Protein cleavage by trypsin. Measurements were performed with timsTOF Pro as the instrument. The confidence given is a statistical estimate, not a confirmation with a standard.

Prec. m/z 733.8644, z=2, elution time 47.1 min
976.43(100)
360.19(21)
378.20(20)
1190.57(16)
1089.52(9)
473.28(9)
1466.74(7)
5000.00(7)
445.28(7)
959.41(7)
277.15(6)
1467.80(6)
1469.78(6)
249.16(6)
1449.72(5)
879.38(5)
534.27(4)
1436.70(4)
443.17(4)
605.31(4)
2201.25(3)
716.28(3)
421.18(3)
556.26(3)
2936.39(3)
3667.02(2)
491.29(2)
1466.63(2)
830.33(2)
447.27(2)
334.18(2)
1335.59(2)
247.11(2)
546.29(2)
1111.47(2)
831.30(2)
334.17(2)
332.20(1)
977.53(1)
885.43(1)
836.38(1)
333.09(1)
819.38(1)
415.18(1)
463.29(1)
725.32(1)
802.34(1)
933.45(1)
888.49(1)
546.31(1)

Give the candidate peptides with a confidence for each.
LYTIPC[Carbamidomethyl]NALC[Carbamidomethyl]NK [0.99]

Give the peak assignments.
y8+: 976.43
b3-H2O+: 360.19
b3+: 378.20
y10+: 1190.57
y9+: 1089.52
b4-H2O+: 473.28
y8-NH3+: 959.41
b2+: 277.15
a2+: 249.16
y7+: 879.38
y4+: 534.27
y5+: 605.31
y3+: 421.18
internal PC[Carbamidomethyl]NAL: 556.26
b4+: 491.29
a4+: 463.29
b8+: 933.45

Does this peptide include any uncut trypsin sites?
It has none.

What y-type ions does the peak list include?
y3, y4, y5, y7, y8, y9 and y10.